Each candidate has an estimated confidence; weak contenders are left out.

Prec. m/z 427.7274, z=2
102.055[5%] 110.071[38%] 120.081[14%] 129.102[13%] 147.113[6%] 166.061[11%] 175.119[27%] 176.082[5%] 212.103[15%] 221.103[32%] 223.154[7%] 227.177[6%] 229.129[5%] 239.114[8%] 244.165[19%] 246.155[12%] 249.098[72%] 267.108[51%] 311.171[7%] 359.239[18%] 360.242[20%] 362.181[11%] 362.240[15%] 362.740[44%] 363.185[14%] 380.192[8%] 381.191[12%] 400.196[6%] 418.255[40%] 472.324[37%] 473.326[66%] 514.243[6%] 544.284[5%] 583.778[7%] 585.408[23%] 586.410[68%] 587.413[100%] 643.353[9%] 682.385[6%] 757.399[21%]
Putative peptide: PNVYHPK
Conf.: fair
Ion assignments: 110.071 [imm. H]; 129.102 [y1-H2O]; 147.113 [y1]; 212.103 [b2]; 244.165 [y2]; 311.171 [b3]; 544.284 [y4]; 643.353 [y5]; 757.399 [y6]

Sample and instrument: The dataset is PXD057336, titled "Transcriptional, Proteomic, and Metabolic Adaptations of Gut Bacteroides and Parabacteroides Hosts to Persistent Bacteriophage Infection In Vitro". For digestion, trypsin was used. Setup: Orbitrap Exploris 480, HCD.